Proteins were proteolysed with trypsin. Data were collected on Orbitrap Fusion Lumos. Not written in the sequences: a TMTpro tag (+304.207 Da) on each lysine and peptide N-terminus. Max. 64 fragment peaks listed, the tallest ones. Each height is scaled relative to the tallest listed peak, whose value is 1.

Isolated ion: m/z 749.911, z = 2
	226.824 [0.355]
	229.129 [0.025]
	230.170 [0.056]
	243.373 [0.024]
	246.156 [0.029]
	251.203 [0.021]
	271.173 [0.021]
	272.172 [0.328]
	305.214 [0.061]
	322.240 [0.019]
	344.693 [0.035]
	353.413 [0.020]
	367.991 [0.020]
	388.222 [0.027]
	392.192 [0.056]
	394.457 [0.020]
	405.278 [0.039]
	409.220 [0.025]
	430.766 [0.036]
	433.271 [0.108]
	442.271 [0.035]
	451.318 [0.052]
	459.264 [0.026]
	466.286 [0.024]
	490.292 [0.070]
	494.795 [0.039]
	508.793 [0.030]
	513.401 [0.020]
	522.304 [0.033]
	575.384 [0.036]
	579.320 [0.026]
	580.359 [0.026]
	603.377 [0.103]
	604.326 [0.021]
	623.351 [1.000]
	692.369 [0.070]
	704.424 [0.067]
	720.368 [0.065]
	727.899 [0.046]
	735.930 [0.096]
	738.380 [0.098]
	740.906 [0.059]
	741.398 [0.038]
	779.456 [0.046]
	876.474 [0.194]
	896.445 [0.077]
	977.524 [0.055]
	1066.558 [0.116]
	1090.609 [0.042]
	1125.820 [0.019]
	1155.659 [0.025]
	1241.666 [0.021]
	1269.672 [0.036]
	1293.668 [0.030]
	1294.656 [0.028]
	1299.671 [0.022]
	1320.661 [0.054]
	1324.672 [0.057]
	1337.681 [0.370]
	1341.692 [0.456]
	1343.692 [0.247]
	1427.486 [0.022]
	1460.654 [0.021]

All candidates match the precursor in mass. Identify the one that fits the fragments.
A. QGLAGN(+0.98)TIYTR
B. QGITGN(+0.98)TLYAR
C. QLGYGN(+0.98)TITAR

Final answer: B, QGITGN(+0.98)TLYAR. Matching b and y ions: 5 for A, 14 for B and 5 for C.

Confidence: 99%
Fragment ions:
y2-NH3	229.129
y2	246.156
intact tag	305.214
y3-NH3	392.192
a1	405.278
y3	409.220
b1	433.271
b2	490.292
y4	522.304
a3	575.384
b3	603.377
y5	623.351
b4	704.424
y6-H2O	720.368
y6	738.380
prec-H2O^2+	740.906
prec-NH3^2+	741.398
b6	876.474
y8	896.445
b7	977.524
y10	1066.558
b8	1090.609